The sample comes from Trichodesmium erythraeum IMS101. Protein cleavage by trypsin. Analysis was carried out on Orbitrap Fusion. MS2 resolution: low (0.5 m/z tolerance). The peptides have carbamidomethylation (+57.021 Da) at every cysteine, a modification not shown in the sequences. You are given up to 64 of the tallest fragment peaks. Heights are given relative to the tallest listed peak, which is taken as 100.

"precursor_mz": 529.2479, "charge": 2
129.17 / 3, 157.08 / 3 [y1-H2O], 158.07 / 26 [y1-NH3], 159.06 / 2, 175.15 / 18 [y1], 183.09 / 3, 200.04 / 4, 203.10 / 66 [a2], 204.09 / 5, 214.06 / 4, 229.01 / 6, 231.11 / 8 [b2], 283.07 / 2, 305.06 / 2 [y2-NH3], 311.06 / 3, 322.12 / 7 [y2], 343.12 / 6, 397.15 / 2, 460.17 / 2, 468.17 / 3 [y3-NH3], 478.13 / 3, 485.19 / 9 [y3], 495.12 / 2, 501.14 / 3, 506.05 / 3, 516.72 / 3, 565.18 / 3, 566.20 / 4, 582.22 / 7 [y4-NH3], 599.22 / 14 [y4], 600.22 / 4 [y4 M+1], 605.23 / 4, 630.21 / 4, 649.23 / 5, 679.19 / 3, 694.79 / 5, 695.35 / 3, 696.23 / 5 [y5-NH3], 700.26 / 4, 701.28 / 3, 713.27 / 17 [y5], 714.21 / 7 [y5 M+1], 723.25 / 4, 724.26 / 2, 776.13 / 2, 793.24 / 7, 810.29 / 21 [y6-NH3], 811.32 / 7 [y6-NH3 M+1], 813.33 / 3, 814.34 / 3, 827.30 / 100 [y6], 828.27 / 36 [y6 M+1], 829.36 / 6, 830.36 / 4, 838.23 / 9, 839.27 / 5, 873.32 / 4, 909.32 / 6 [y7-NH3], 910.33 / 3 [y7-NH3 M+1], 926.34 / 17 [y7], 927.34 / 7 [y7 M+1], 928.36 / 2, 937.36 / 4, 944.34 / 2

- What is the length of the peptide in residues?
  8 amino acid residues.

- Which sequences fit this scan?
  MVNNNYFR
Probability: 0.99

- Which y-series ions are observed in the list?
  y1, y2, y3, y4, y5, y6 and y7.

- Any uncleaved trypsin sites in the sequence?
  Missed cleavages: none.

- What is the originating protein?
  NAD(P)H-quinone oxidoreductase subunit H (ndhH, Q10VG2), residues 153 to 160.

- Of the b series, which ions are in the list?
  b2.